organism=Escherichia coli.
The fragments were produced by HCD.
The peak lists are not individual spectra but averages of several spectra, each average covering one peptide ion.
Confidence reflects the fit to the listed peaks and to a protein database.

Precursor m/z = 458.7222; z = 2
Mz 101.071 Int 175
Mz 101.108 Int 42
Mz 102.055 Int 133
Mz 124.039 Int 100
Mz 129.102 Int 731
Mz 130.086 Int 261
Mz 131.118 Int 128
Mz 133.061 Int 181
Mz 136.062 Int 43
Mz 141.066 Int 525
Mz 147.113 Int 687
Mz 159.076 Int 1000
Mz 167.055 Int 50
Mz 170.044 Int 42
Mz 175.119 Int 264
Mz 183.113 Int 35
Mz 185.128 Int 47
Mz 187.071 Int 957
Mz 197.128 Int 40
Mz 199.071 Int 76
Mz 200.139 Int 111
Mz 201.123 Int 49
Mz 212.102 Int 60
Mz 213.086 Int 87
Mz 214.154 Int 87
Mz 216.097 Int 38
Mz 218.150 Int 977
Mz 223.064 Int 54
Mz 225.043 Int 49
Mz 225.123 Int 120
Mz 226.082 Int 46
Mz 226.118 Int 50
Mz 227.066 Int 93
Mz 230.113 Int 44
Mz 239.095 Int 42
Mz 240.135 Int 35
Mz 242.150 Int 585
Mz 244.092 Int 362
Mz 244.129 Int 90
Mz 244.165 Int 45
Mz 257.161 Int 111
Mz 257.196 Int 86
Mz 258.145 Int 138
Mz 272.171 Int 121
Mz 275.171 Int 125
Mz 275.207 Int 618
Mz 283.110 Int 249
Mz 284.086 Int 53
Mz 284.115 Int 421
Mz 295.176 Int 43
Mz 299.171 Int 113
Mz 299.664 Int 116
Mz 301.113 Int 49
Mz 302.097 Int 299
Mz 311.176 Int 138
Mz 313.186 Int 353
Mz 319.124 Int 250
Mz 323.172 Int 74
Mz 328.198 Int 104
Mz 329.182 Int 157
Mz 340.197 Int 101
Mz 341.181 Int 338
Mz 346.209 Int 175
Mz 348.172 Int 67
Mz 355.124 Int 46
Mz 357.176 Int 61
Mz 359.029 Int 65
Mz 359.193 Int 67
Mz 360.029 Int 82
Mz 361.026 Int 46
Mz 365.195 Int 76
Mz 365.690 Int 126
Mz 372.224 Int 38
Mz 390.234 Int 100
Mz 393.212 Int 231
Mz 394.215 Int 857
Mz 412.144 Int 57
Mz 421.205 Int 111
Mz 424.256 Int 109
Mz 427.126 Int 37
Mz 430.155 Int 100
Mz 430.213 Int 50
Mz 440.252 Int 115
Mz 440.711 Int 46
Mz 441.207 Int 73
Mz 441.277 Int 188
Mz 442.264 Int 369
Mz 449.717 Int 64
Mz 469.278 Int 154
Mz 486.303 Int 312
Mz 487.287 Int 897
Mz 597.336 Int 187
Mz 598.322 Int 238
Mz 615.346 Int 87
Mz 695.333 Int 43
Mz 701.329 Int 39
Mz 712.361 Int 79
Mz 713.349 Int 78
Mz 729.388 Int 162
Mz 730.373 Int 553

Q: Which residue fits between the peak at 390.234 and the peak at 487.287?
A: Measured gap 97.053 versus residue mass 97.053: a match to proline (P).

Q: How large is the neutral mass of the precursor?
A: The value is 915.430 Da, the product of (m/z − 1.00728) and 2.

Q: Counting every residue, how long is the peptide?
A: Peptide length = 8 residues.

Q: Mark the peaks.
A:
a2: 159.076
b2: 187.071
y4: 487.287
y1-H2O: 129.102
y1: 147.113
y2: 275.207
y6: 730.373
internal PN[Deamidated]K: 341.181
b3: 302.097
y1-NH3: 130.086
y5-NH3: 598.322
imm(Q): 101.071
y4-H2O: 469.278
imm(E): 102.055
y6++: 365.690
y5-NH3++: 299.664
y7-H2O++: 421.205
b4: 430.155
y3: 390.234
y5: 615.346
y2-H2O: 257.196
y6-H2O: 712.361
y6-NH3: 713.349
parent-H2O++: 449.717
y6-NH3++: 357.176
b4-H2O: 412.144
b3-H2O: 284.086
y7++: 430.213
imm(K): 101.108
y3-H2O: 372.224

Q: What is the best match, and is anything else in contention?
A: GEDQPN[Deamidated]KK [99%]

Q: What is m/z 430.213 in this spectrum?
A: m/z 430.213 is assigned as y7++, that is, the last 7 residues (EDQPNKK), charge 2+.

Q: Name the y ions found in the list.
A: y1, y2, y3, y4, y5, y6 and y7.